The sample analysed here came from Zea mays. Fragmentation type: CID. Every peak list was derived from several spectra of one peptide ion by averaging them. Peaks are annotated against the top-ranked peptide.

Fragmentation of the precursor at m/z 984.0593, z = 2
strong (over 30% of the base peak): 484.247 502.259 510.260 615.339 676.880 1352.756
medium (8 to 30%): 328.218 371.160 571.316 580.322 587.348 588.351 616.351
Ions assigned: y4 (510.260), y12 (1352.756), y12++ (676.880), b4 (502.259), b5 (615.339), y10-NH3++ (571.316), b4-H2O (484.247), a5 (587.348), internal TLI (328.218), b5 isotope (616.351)
Call: WTTLIPPITVVHVPEHK
How sure: 60%
Runners-up: other - 40%